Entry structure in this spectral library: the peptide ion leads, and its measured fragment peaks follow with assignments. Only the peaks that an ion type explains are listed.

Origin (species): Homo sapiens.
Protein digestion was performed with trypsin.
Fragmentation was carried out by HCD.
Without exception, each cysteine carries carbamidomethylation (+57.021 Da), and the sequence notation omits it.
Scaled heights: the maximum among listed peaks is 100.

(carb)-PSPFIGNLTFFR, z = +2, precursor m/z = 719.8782
120.081: 17 <imm F>
141.066: 15 <b1>
167.081: 15 <int(SP-18)>
175.119: 17 <y1>
185.092: 6 <int(SP)>
200.103: 8 <a2>
210.087: 6 <b2-18>
217.133: 45 <int(PF-28)>
228.098: 9 <b2>
245.128: 36 <int(PF)>
307.140: 12 <b3-18>
469.257: 8 <y3>
570.303: 14 <y4>
683.390: 9 <y5>
797.430: 10 <y6>
837.431: 7 <y7-17>
854.451: 100 <y7>
967.535: 83 <y8>
1114.603: 46 <y9>
1211.656: 35 <y10>
1298.690: 9 <y11>
Match confidence: 0.99